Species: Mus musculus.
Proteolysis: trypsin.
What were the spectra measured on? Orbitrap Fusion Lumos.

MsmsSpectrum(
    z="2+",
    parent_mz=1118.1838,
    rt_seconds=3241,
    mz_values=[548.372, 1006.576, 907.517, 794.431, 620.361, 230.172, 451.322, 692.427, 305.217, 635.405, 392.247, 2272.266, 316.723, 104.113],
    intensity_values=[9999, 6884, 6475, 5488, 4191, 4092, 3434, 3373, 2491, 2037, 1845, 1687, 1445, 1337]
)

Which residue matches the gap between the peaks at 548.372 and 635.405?
The observed gap, 87.033, agrees with the residue mass of serine (S), 87.032.

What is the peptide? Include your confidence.
(+304.21)-SIDSSIVLPLTLGSPK(+304.21)
Match confidence: near certain, 99%

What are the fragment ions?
{"305.217": "cleaved tag", "392.247": "b(1)", "451.322": "y(1)", "548.372": "y(2)", "620.361": "b(3)", "635.405": "y(3)", "692.427": "y(4)", "794.431": "b(5)", "907.517": "b(6)", "1006.576": "b(7)"}

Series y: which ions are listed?
y1, y2, y3 and y4.

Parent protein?
Endoplasmic reticulum transmembrane helix translocase (Atp13a1, Q9EPE9), residues 783 to 798 (other genes whose proteins hold it: 1).

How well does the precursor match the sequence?
The m/z calculates to 1118.1764, so the error is +6.6 ppm.